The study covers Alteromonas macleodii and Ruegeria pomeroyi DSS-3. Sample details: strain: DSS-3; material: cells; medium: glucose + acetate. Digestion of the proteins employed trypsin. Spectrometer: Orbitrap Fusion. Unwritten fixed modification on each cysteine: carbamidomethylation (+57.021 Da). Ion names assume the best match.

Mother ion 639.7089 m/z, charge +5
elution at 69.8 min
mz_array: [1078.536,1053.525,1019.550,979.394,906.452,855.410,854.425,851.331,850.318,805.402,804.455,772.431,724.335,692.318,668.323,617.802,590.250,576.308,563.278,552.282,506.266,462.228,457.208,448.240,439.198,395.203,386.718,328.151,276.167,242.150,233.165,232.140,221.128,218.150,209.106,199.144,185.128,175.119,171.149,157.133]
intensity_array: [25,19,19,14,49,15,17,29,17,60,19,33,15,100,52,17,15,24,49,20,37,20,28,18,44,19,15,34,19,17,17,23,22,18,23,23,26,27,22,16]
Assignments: 218.15 -> y2 +AK | 448.24 -> y4 +TE | 668.32 -> y6 +GY | 854.43 -> y8 +SV | 855.41 -> y15²⁺ | 209.11 -> b2 +HA | 462.23 -> b13³⁺ | 724.34 -> b19³⁺ | 328.15 -> b3-H2O
Hits:
  HAHPVKPESIAGCTYCHPQVASVGYTEAK (prob. 90%)
Elemental formula: C139H212N40O43S2
Mass error: +0.2 ppm
Matched intensity: 20%
Backbone bonds with an ion: 8 of 28
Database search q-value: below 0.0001
Taxon: Ruegeria pomeroyi
Precursor neutral mass: 3193.508 Da
Order not shown by the fragments: H1-A2, H3-C13, Y15-Q19, V20-A21, S22-V23, G24-Y25, T26-E27, A28-K29
Probably mixed in: EPFTLETGETR, charge 2, m/z 640.31; its peaks: 175.12 -> y1 | 276.17 -> y2 | 563.28 -> y5 | 692.32 -> y6 | 805.40 -> y7 | 906.45 -> y8 | 1053.53 -> y9